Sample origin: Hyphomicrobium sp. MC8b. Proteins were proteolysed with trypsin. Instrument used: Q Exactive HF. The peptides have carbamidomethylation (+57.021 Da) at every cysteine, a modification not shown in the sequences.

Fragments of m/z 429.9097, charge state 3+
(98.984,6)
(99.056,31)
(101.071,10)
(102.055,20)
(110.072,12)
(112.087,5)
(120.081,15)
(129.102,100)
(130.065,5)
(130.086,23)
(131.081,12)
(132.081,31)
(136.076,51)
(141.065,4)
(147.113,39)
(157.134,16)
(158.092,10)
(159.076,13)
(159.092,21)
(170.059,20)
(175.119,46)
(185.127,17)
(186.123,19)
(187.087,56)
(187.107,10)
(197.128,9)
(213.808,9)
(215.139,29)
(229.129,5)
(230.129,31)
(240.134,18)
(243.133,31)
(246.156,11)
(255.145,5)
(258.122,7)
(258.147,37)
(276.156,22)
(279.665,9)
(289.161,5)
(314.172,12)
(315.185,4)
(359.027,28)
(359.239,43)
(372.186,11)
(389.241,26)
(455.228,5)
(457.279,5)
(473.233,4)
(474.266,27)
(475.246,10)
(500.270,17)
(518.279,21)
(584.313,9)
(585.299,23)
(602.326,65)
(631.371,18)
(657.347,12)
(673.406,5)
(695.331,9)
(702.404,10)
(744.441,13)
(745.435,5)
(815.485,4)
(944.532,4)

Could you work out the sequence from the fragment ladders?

Neutral precursor mass: 1286.707 Da, from m/z 429.9097 at charge 3+.

The y series goes from the C-terminus, and its starting value is water plus a proton (19.018):
y1 147.113: +128.095 = K
y2 276.156: +129.043 = E
y3 389.241: +113.085 = L/I
y4 518.279: +129.038 = E
y5 631.371: +113.092 = L/I
y6 702.404: +71.033 = A
y7 815.485: +113.081 = L/I
y8 944.532: +129.047 = E
Last y -> MH+ (whole peptide): 343.18 = an unresolved gap

b ladder as read from the N-terminus, with a proton (1.007) as the base:
b2 159.076: +158.069 = a gap that fits A + S, or G + T (order open)
b? 473.233: +314.157 = a gap that fits K + W, or Q + W (order open)
b? 657.347: +184.114 = a gap that fits A + L/I (order open)

The complement of y 944.532 lies 185.11 from b 159.076: a gap that fits G + K (order open)

From these steps alone: {158.069}{185.11}ELALELEK. Leu and Ile weigh the same, so both are written L.

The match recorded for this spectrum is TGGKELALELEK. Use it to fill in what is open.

The gap of 158.069 is TG, calculated 158.069.
The gap of 185.11 is GK, calculated 185.116.
The peptide's calculated mass is 1286.708 Da.

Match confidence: very strong, 99%
Assigned peaks:
- 102.055: imm. E
- 129.102: y1-H2O
- 130.086: y1-NH3
- 131.081: a2
- 141.065: b2-H2O
- 147.113: y1
- 159.076: b2
- 258.147: y2-H2O
- 276.156: y2
- 314.172: internal-ELA
- 372.186: internal-GGKE
- 389.241: y3
- 455.228: b5-H2O
- 473.233: b5
- 500.270: y4-H2O
- 518.279: y4
- 631.371: y5
- 657.347: b7
- 702.404: y6
- 815.485: y7
- 944.532: y8